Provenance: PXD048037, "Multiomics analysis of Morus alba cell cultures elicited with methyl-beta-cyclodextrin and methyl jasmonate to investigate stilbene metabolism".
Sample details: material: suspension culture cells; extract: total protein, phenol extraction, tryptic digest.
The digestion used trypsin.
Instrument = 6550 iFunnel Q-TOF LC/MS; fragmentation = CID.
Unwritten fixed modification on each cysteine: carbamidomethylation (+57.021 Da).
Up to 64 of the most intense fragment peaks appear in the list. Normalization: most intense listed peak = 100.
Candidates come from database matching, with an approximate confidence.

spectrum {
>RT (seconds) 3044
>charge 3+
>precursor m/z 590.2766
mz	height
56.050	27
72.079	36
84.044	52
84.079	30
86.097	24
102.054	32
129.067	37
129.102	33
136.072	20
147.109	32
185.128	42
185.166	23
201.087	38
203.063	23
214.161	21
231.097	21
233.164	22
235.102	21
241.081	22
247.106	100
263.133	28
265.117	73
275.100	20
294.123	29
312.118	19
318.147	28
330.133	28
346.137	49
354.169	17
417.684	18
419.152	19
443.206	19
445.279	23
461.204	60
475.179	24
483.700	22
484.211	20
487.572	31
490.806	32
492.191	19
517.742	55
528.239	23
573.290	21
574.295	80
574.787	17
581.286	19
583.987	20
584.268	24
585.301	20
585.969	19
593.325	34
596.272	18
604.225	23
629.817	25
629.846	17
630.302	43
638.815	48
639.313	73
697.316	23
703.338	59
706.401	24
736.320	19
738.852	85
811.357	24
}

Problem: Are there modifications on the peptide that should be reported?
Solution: Nope.

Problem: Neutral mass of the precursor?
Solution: 1767.808 Da, which is the difference m/z − 1.00728 multiplied by 3.

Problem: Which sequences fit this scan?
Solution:
- EYAEELLSHSDSFNK (0.99)

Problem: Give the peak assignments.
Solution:
- Imm-E-H2O, 84.044
- Imm-L/I, 86.097
- a1, 102.054
- y1-H2O, 129.102
- a2, 265.117
- b2-H2O, 275.100
- b3-H2O, 346.137
- y7++, 417.684
- y8++, 461.204
- b4-H2O, 475.179
- y9++, 517.742
- y10++, 574.295
- p-H2O+++, 584.268
- b5-H2O, 604.225
- y11-H2O++, 629.817
- y11-NH3++, 630.302
- y11++, 638.815
- y11++ 13C, 639.313
- y6, 697.316
- y12++, 703.338
- y13++, 738.852

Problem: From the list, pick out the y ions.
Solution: y6, y7, y8, y9, y10, y11, y12 and y13.

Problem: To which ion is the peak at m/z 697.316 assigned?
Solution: The peak at m/z 697.316 belongs to y6, i.e. the last 6 residues (SDSFNK), charge 1+.

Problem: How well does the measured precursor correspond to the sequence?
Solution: The calculated m/z is 590.2723, so the error is +7.2 ppm.